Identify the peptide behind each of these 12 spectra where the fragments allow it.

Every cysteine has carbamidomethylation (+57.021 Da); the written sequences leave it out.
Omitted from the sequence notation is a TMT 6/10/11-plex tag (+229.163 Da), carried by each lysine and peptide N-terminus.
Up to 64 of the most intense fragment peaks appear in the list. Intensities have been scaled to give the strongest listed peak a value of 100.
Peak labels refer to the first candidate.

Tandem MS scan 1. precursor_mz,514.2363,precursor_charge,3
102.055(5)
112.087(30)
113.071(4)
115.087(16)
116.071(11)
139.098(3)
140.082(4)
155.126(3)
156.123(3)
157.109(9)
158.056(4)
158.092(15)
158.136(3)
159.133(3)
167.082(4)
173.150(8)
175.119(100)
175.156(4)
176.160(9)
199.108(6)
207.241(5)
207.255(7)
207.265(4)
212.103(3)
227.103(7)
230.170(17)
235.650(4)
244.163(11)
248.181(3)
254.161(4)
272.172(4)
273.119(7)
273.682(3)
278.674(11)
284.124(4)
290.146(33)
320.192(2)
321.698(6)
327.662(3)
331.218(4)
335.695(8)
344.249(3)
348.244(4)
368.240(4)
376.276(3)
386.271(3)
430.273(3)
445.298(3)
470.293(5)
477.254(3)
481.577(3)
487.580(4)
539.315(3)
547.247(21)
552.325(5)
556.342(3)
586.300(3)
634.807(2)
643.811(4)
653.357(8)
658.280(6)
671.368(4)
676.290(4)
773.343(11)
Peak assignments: y(1) +R = 175.119, y(2) +D = 290.146, y(5) +GAE = 547.247, y(6) +E = 676.290, y(7) +P = 773.343, b(1) +T = 331.218, b(2)²⁺ +R = 244.163, b(3)²⁺ +S(ph) = 327.662, y(1)-H2O = 157.109, y(1)-NH3 = 158.092, y(2)-NH3 = 273.119, y(6)-H2O = 658.280, b(2)-NH3 = 470.293, b(2)-NH3²⁺ = 235.650, b(3)-H3PO4 = 556.342, b(3)-H3PO4²⁺ = 278.674, b(4)-H3PO4²⁺ = 335.695, b(7)-H3PO4²⁺ = 477.254, b(10)-H3PO4²⁺ = 634.807, parent-H3PO4³⁺ = 481.577, internal-PE-CO = 199.108, internal-NP = 212.103, internal-PE = 227.103, internal-PEG = 284.124, E immonium = 102.055, R-NH3 immonium = 112.087, whole tag = 230.170
Putative IDs: {"TRS(ph)NPEGAEDR": "very strong, 99%"}

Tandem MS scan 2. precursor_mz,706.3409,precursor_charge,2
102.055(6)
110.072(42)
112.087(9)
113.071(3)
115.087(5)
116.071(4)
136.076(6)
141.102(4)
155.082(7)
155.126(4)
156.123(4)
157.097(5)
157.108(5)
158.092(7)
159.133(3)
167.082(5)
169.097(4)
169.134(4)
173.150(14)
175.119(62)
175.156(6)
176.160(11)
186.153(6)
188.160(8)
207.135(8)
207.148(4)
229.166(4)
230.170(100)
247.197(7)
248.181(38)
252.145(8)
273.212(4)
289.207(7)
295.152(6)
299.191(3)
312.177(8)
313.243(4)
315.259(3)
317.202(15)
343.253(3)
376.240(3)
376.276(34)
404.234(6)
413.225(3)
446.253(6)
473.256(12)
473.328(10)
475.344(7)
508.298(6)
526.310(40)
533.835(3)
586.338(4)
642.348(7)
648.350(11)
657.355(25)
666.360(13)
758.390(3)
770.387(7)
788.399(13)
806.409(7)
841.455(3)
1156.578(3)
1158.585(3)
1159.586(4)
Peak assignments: y(1) +R = 175.119, y(2) +H = 312.177, y(3) +T = 413.225, y(4) +L = 526.310, y(7) +LSD = 841.455, b(1) +S = 317.202, b(2) +S = 404.234, y(1)-H2O = 157.108, y(1)-NH3 = 158.092, y(2)-NH3 = 295.152, y(4)-H2O = 508.298, b(3)-H3PO4 = 473.256, b(4)-H3PO4 = 586.338, b(6)-H3PO4 = 788.399, a(1) = 289.207, a(2) = 376.240, parent-H3PO4²⁺ = 657.355, H immonium = 110.072, R-NH3 immonium = 112.087, whole tag = 230.170
Putative IDs: {"SSS(ph)LSDLTHR": "strong, 90%"}

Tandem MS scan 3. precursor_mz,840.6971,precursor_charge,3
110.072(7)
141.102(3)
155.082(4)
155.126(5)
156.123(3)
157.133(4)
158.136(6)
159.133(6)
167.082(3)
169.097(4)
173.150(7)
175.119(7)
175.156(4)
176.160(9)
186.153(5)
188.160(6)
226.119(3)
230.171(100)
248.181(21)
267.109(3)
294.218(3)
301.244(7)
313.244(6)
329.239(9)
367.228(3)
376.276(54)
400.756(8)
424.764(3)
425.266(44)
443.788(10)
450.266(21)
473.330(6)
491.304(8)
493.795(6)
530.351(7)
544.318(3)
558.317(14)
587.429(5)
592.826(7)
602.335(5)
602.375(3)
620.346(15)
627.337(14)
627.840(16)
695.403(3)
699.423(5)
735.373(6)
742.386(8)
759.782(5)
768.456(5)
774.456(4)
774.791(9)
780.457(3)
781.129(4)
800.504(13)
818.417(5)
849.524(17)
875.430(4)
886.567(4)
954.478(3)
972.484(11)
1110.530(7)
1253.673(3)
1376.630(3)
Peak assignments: y(1) +K = 376.276, y(2) +D = 491.304, y(3) +E = 620.346, y(4) +D = 735.373, b(1) +K = 587.429, b(1)²⁺ = 294.218, b(3) +FD = 849.524, b(3)²⁺ = 425.266, b(4)²⁺ +H = 493.795, b(5)²⁺ +E = 558.317, y(3)-H2O = 602.335, y(5)-H3PO4 = 818.417, y(6)-H3PO4 = 875.430, y(7)-H3PO4 = 972.484, b(6)-H3PO4²⁺ = 592.826, H immonium = 110.072, whole tag = 230.171
Putative IDs: {"KFDHES(ph)S(ph)PGT(ph)DEDK picked at isotope +1": "very strong, 99%"}

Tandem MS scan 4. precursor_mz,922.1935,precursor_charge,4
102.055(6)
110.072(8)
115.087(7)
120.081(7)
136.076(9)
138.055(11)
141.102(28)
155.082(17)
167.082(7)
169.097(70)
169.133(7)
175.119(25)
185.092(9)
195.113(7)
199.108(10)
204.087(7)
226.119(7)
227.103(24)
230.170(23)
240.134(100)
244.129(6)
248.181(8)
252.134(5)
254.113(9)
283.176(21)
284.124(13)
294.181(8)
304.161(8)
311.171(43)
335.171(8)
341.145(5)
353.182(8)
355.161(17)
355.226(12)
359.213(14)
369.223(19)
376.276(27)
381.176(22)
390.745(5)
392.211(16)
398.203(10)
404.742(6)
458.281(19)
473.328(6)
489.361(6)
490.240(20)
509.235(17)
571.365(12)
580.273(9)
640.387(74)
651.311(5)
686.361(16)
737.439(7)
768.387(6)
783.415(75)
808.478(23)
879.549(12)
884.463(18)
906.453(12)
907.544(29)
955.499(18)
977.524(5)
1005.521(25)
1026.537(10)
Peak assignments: none
Putative IDs: not identified

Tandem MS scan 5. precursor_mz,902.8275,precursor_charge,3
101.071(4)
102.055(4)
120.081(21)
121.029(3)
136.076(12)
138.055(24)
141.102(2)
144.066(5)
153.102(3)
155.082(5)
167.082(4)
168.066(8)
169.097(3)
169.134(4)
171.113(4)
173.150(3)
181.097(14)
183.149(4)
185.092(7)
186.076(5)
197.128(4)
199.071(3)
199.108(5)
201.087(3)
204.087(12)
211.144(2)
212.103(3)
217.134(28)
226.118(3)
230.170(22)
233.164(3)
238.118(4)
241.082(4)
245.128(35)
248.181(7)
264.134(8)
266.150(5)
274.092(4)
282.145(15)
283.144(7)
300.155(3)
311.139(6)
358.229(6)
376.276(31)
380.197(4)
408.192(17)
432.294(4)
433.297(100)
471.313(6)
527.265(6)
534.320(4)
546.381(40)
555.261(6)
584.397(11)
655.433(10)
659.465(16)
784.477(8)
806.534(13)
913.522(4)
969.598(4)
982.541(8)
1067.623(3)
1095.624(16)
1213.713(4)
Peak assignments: none
Putative IDs: no reliable match

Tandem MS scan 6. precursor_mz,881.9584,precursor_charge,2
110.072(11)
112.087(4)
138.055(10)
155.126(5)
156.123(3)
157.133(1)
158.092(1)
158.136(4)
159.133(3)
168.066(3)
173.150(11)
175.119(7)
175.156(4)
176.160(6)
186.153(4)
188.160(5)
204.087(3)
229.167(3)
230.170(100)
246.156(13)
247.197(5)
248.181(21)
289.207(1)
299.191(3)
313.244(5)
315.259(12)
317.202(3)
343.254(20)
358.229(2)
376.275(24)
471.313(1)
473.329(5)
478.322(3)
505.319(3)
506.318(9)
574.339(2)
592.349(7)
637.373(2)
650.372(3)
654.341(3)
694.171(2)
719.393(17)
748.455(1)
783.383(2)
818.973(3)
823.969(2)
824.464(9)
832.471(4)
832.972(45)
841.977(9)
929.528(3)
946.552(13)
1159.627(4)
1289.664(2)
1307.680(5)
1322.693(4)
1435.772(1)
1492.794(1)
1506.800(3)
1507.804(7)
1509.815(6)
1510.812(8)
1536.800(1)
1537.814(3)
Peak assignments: y(1) +K = 376.275, y(2) +E = 505.319, y(3) +S = 592.349, y(4) +R = 748.455, y(6) +PT = 946.552, b(1) +L = 343.254, b(2) +Y = 506.318, b(4) +SG = 650.372, y(3)-H2O = 574.339, y(5)-NH3 = 832.471, y(6)-NH3 = 929.528, y(9)-H3PO4 = 1159.627, y(10)-H3PO4 = 1322.693, b(5)-H3PO4 = 719.393, b(10)-H3PO4 = 1289.664, a(1) = 315.259, a(2) = 478.322, parent-H3PO4²⁺ = 832.972, R-NH3 immonium = 112.087, whole tag = 230.170
Putative IDs: {"LYSGS(ph)PTRSEK": "very strong, 98%"}

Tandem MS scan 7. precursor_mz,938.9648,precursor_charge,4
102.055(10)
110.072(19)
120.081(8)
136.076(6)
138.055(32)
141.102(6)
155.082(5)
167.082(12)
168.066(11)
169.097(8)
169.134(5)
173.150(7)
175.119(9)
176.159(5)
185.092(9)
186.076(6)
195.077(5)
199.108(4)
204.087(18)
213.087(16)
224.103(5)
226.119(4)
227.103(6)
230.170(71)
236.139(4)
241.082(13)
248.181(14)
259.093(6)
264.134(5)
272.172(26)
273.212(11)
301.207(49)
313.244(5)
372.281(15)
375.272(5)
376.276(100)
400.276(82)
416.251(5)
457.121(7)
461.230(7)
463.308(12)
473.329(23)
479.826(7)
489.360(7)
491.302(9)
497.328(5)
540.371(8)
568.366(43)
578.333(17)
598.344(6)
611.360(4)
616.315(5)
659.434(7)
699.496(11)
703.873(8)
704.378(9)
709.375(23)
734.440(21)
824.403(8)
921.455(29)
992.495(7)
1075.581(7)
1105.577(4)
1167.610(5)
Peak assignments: none
Putative IDs: unknown

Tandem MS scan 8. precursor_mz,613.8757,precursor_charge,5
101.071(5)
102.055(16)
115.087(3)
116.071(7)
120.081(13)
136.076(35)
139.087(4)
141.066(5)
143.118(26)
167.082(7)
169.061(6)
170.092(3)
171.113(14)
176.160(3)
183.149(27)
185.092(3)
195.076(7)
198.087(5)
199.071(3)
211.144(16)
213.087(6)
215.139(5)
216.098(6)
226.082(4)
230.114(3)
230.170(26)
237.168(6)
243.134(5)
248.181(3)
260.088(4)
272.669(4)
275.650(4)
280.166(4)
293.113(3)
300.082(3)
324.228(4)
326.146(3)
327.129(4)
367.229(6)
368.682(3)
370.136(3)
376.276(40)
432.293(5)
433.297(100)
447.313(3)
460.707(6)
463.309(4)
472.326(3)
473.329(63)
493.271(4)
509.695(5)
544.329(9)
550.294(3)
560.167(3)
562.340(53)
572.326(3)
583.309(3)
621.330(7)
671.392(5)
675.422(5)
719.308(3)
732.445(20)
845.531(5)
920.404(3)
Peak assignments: none
Putative IDs: no confident match

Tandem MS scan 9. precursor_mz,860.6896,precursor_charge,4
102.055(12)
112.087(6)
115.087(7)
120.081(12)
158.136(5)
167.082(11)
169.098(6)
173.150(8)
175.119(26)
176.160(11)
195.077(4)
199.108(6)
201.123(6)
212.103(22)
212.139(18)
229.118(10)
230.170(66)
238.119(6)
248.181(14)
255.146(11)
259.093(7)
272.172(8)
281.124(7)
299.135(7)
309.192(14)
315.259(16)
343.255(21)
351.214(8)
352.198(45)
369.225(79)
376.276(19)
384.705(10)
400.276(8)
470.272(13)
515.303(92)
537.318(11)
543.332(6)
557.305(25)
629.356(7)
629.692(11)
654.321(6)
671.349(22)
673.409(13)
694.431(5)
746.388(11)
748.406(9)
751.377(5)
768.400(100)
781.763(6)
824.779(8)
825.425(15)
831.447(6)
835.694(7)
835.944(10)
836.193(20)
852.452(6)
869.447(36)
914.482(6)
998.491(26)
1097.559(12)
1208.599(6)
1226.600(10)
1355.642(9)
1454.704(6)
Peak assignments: none
Putative IDs: unidentified

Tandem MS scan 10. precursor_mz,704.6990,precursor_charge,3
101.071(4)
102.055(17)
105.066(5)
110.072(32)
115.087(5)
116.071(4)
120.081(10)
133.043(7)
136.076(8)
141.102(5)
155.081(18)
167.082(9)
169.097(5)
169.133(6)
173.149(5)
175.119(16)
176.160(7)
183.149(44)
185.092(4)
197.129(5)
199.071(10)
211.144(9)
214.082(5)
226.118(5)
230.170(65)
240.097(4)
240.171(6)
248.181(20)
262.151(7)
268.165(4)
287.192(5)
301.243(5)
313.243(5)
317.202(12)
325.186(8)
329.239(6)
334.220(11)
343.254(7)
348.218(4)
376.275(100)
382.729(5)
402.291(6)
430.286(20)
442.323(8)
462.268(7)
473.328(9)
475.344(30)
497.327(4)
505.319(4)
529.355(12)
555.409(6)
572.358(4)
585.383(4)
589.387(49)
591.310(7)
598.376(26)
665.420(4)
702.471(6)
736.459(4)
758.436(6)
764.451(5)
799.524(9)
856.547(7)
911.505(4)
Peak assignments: y(1) +K = 376.275, y(2) +V = 475.344, y(3) +N = 589.387, y(4) +I = 702.471, y(5) +P = 799.524, y(6) +G = 856.547, b(1) +S = 317.202, b(2) +I = 430.286, b(3) +V = 529.355, y(3)-NH3 = 572.358, b(4)-H3PO4 = 598.376, b(7)-H3PO4 = 911.505, a(2) = 402.291, internal-GPI = 268.165, internal-PIN = 325.186, E immonium = 102.055, C(cam) immonium = 133.043, whole tag = 230.170
Putative IDs: {"SIVS(ph)PSESCGPINVK": "strong, 95%"}

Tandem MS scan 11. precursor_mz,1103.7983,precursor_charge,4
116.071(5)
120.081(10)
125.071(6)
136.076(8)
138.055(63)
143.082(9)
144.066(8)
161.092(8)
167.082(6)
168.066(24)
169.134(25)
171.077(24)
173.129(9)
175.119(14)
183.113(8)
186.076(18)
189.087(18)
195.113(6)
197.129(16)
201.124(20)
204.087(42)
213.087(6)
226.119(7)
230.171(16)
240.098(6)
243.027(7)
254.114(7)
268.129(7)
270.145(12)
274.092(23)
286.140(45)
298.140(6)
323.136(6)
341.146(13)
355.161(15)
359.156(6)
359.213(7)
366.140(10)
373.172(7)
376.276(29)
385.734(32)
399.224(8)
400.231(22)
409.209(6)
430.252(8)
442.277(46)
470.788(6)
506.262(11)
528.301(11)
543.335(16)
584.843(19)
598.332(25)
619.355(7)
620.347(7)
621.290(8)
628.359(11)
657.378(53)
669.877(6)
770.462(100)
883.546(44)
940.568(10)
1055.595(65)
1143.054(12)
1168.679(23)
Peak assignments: none
Putative IDs: unassigned

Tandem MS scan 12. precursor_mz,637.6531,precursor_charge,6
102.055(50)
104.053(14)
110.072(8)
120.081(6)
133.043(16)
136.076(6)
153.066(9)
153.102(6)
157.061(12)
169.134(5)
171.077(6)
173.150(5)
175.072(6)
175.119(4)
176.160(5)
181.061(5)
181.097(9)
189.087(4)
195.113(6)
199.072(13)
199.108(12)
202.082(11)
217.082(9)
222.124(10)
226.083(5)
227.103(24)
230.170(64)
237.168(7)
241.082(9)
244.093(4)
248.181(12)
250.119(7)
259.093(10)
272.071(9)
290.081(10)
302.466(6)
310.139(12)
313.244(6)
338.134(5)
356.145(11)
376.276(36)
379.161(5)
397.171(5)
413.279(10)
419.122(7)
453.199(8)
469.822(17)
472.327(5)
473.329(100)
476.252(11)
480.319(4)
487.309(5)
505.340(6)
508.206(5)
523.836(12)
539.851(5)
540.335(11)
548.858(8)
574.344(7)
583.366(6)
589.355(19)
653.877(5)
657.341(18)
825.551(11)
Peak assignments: none
Putative IDs: no peptide assigned

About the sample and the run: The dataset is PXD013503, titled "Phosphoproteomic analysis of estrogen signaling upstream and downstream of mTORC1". The biological material was derived from Homo sapiens. MS used: Q Exactive.